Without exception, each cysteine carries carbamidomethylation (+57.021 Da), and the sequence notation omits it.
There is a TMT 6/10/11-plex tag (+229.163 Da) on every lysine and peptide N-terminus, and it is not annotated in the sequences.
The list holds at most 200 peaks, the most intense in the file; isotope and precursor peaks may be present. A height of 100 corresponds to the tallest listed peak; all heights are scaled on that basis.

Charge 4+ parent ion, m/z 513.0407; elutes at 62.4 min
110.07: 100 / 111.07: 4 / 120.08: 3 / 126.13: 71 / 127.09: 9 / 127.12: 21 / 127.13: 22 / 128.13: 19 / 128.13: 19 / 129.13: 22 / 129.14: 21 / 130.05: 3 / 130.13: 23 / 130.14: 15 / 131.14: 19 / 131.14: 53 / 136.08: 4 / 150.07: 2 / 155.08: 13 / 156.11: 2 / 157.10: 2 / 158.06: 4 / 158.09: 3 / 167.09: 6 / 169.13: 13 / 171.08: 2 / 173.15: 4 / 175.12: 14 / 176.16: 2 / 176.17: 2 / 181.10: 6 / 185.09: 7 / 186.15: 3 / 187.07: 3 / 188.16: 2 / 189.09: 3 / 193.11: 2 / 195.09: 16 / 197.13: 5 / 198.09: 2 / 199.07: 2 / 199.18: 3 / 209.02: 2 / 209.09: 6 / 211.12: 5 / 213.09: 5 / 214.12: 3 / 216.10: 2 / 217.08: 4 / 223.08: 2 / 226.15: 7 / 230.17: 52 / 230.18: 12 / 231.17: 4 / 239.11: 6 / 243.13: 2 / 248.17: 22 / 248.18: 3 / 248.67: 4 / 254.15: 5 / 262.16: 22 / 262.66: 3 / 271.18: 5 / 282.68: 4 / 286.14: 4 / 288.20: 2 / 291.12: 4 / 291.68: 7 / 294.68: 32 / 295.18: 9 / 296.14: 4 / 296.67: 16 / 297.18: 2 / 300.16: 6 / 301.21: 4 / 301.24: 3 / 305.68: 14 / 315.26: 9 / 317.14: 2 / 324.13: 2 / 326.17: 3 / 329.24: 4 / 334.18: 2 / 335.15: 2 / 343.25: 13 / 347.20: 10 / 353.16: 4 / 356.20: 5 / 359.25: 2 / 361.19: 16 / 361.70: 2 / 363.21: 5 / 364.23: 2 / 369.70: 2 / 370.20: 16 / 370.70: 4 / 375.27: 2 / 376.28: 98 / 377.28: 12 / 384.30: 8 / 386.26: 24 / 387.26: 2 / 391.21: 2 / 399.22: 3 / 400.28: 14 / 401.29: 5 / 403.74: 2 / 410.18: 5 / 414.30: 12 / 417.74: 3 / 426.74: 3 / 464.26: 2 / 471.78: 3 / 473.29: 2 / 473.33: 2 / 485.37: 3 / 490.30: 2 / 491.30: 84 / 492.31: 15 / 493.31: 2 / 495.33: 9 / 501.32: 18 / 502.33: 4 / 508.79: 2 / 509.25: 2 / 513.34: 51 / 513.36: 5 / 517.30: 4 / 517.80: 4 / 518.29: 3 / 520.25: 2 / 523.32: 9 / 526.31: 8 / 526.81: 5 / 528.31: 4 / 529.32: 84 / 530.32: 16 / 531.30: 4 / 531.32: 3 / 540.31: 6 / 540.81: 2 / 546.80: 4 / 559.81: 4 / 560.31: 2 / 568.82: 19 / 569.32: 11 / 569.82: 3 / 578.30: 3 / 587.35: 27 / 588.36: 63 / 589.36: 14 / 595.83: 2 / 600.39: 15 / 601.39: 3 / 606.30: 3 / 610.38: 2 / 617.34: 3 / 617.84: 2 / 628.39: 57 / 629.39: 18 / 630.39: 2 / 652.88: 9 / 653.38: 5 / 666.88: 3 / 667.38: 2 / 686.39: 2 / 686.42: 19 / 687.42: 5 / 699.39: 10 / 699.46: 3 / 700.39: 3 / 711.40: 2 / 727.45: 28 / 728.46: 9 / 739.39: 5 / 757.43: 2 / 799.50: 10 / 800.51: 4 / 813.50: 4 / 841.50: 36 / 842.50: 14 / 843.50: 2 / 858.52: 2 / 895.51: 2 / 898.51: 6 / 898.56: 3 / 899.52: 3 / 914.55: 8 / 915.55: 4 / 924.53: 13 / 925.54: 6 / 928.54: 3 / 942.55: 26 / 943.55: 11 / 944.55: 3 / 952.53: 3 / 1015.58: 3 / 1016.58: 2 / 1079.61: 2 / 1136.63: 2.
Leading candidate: LGEVVNTHGPVEPDK (0.99)
Formula: C85[13C]8H151N21[15N]2O28
Calculated monoisotopic mass: 2048.1308 Da
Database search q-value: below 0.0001
Protein's organism: Homo sapiens
Measured neutral mass: 2048.134 Da
Residues whose order the peaks leave open: none
Fragment matches: 376.28 y1; 491.30 y2; 588.36 y3; 294.68 y3++; 343.25 b1; 400.28 b2; 529.32 b3; 628.39 b4; 727.45 b5; 841.50 b6; 942.55 b7; 1079.61 b8; 540.31 b8++; 1136.63 b9; 568.82 b9++; 617.34 b10++; 666.88 b11++; 359.25 y1-NH3; 473.29 y2-H2O; 699.39 y4-H2O; 895.51 y6-H2O; 952.53 y7-H2O; 610.38 b4-H2O; 924.53 b7-H2O; 531.30 b8-H2O++; 559.81 b9-H2O++; 315.26 a1; 501.32 a3; 600.39 a4; 699.46 a5; 813.50 a6; 914.55 a7; 127.09 GP-CO internal; 155.08 GP internal; 167.09 HG-CO internal; 169.13 PV-CO internal; 185.09 PD-CO internal; 187.07 GE internal; 195.09 HG internal; 197.13 PV internal; 198.09 NT-H2O internal; 211.12 TH-CO internal; 213.09 PD internal; 214.12 VN internal; 216.10 NT internal; 239.11 TH internal; 254.15 GPV internal; 286.14 GEV internal; 296.14 THG internal; 326.17 PVE internal; 335.15 NTH-H2O internal; 353.16 NTH internal; 391.21 HGPV internal; 410.18 NTHG internal; 110.07 Imm-H; 230.17 cleaved tag; 126.13 reporter; 127.12 reporter; 127.13 reporter; 128.13 reporter; 128.13 reporter; 129.13 reporter; 129.14 reporter; 130.13 reporter; 130.14 reporter; 131.14 reporter; 131.14 reporter; 111.07 Imm-H isotope; 231.17 cleaved tag isotope; 295.18 y3++ isotope; 377.28 y1 isotope; 492.31 y2 isotope; 493.31 y2 2nd isotope; 502.33 a3 isotope; 530.32 b3 isotope; 531.32 b3 2nd isotope; 540.81 b8++ isotope; 560.31 b9-H2O++ isotope; 569.32 b9++ isotope; 569.82 b9++ 2nd isotope; 589.36 y3 isotope; 601.39 a4 isotope; 617.84 b10++ isotope; 629.39 b4 isotope; 630.39 b4 2nd isotope; 667.38 b11++ isotope; 700.39 y4-H2O isotope; 728.46 b5 isotope; 842.50 b6 isotope; 843.50 b6 2nd isotope; 915.55 a7 isotope; 925.54 b7-H2O isotope; 943.55 b7 isotope; 944.55 b7 2nd isotope

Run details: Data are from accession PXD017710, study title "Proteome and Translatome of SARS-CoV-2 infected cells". Sample: Homo sapiens. Sample conditions: run type: fraction series; material: cells; fraction: 3. Proteolytic enzyme: trypsin. Setup: Q Exactive HF, HCD.